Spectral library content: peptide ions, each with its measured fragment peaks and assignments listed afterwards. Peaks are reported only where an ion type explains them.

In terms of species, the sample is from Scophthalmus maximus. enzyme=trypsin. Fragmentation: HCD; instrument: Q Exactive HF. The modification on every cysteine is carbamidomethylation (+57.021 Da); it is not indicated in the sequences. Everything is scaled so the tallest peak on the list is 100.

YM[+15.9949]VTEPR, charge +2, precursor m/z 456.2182
- 112.087 = 10 "R-NH3 immonium"
- 136.076 = 92 "Y immonium"
- 158.092 = 20 "y1-NH3"
- 175.119 = 93 "y1"
- 247.108 = 23 "b2-CH4SO"
- 255.145 = 8 "y2-NH3"
- 272.172 = 58 "y2"
- 311.106 = 26 "b2"
- 424.218 = 28 "precursor-CH4SO^2+"
- 502.264 = 46 "y4"
- 601.330 = 100 "y5"
- 684.370 = 15 "y6-CH4SO"
- 748.364 = 23 "y6"
Conf.: secure, 98%

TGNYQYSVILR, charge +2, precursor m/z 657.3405
- 131.082 = 7 "a2"
- 136.076 = 19 "Y immonium"
- 159.076 = 20 "b2"
- 175.119 = 24 "y1"
- 273.119 = 41 "b3"
- 288.203 = 15 "y2"
- 401.289 = 16 "y3"
- 406.173 = 6 "int. NYQ"
- 408.185 = 11 "a4"
- 436.181 = 16 "b4"
- 500.358 = 11 "y4"
- 547.214 = 12 "b5-NH3"
- 587.388 = 47 "y5"
- 648.839 = 11 "precursor-NH3^2+"
- 649.336 = 12 "precursor-NH3^2+ iso1"
- 750.452 = 100 "y6"
- 861.489 = 13 "y7-NH3"
- 878.511 = 74 "y7"
- 1041.573 = 40 "y8"
Conf.: probable, 90%

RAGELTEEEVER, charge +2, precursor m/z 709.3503
- 112.087 = 5 "R-NH3 immonium"
- 157.108 = 10 "y1-H2O"
- 158.093 = 4 "y1-NH3"
- 175.119 = 53 "y1"
- 228.148 = 2 "b2"
- 229.118 = 1 "int. EV"
- 259.092 = 2 "int. EE"
- 287.135 = 7 "y2-NH3"
- 304.162 = 2 "y2"
- 386.206 = 4 "y3-NH3"
- 397.181 = 2 "b4-NH3"
- 403.230 = 16 "y3"
- 414.210 = 9 "b4"
- 443.717 = 2 "b8^2+"
- 508.237 = 3 "b9^2+"
- 527.297 = 3 "b5"
- 532.272 = 11 "y4"
- 557.773 = 1 "b10^2+"
- 628.343 = 2 "b6"
- 661.315 = 11 "y5"
- 700.343 = 21 "precursor-H2O^2+"
- 700.837 = 100 "precursor-NH3^2+"
- 729.389 = 2 "a7"
- 757.383 = 12 "b7"
- 790.358 = 2 "y6"
- 869.395 = 1 "b8-NH3"
- 886.428 = 15 "b8"
- 891.405 = 5 "y7"
- 987.472 = 4 "y8-NH3"
- 998.434 = 2 "b9-NH3"
- 1004.491 = 11 "y8"
- 1015.469 = 27 "b9"
- 1086.545 = 2 "a10"
- 1097.520 = 1 "b10-NH3"
- 1114.537 = 12 "b10"
- 1190.550 = 7 "y10"
- 1215.581 = 5 "a11"
- 1243.580 = 30 "b11"
- 1261.592 = 18 "y11"
Conf.: secure, 99%

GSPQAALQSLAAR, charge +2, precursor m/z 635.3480
- 145.061 = 2 "b2"
- 158.092 = 2 "y1-NH3"
- 173.129 = 3 "int. SL-CO"
- 175.119 = 12 "y1"
- 198.124 = 6 "int. PQ-CO"
- 201.124 = 3 "int. SL"
- 224.104 = 5 "b3-H2O"
- 226.119 = 47 "int. PQ"
- 246.157 = 5 "y2"
- 297.156 = 15 "int. PQA"
- 317.192 = 7 "y3"
- 352.162 = 2 "b4-H2O"
- 368.193 = 10 "int. PQAA"
- 370.174 = 3 "b4"
- 423.199 = 5 "b5-H2O"
- 430.280 = 5 "y4"
- 441.209 = 7 "b5"
- 481.277 = 4 "int. PQAAL"
- 494.237 = 4 "b6-H2O"
- 505.790 = 7 "y10-H2O^2+"
- 512.249 = 6 "b6"
- 514.793 = 3 "y10^2+"
- 517.310 = 17 "y5"
- 554.809 = 20 "y11-NH3^2+"
- 563.323 = 100 "y11^2+"
- 607.325 = 4 "b7-H2O"
- 626.344 = 9 "precursor-H2O^2+"
- 645.367 = 31 "y6"
- 736.367 = 3 "b8-NH3"
- 758.454 = 36 "y7"
- 829.488 = 54 "y8"
- 900.526 = 73 "y9"
- 1011.561 = 5 "y10-NH3"
- 1028.582 = 21 "y10"
- 1125.635 = 3 "y11"
Conf.: secure, 99%

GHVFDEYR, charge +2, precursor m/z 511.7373
- 110.071 = 22 "H immonium"
- 112.087 = 5 "R-NH3 immonium"
- 120.081 = 4 "F immonium"
- 136.076 = 10 "Y immonium"
- 167.093 = 21 "a2"
- 175.119 = 15 "y1"
- 195.088 = 100 "b2"
- 294.156 = 27 "b3"
- 321.157 = 4 "y2-NH3"
- 338.183 = 21 "y2"
- 467.220 = 12 "y3"
- 483.231 = 10 "y7^2+"
- 582.250 = 9 "y4"
- 729.320 = 66 "y5"
- 828.389 = 73 "y6"
Conf.: secure, 99%